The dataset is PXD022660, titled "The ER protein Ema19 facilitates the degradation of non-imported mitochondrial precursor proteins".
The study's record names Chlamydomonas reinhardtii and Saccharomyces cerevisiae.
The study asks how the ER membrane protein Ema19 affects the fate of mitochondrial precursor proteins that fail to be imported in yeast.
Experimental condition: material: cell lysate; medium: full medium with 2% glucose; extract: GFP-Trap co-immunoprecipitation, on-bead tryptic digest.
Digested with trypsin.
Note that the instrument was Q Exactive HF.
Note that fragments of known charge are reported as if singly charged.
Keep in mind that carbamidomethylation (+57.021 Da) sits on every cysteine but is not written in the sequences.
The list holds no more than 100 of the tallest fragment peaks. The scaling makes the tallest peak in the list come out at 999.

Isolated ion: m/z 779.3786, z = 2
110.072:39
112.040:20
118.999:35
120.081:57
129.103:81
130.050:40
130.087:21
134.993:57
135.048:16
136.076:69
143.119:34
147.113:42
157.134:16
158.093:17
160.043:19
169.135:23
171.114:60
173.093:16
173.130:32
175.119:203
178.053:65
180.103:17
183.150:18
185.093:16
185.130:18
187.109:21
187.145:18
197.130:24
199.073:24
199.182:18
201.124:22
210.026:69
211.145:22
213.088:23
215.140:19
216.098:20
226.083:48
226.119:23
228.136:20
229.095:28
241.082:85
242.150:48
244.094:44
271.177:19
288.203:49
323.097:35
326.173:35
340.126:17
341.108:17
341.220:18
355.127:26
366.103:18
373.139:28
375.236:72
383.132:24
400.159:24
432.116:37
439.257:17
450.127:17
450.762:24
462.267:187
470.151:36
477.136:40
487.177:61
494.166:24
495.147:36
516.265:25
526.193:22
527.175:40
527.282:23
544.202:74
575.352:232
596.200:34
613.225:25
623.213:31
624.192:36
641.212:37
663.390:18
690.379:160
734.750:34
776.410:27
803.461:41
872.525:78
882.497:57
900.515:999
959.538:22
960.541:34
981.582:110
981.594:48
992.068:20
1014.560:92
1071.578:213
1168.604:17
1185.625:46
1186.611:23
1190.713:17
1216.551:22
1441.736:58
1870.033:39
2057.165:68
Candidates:
  (ac)-SENNGNPLDLSSLR	99%
PTMs: acetylation on the N-terminus
Theoretical neutral mass: 1556.7431 Da
Matched intensity: 60%
Backbone bonds with an ion: 12 of 13
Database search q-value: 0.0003
Residues whose order the peaks leave open: E2-N3
Peak assignments:
175.119  y1
288.203  y2
375.236  y3
462.267  y4
575.352  y5
690.379  y6
803.461  y7
900.515  y8
450.762  y8++
1014.560  y9
1071.578  y10
1185.625  y11
130.050  b1
373.139  b3
487.177  b4
544.202  b5
158.093  y1-NH3
271.177  y2-NH3
882.497  y8-H2O
1168.604  y11-NH3
241.082  b2-H2O
355.127  b3-H2O
470.151  b4-NH3
526.193  b5-H2O
527.175  b5-NH3
641.212  b6-NH3
173.130  int(LS-CO)
183.150  int(PL-CO)
201.124  int(LS)
211.145  int(PL)
216.098  int(EN-CO)
226.083  int(EN-H2O)
229.095  int(NN)
244.094  int(EN)
326.173  int(PLD)
400.159  int(NNGN)
439.257  int(PLDL)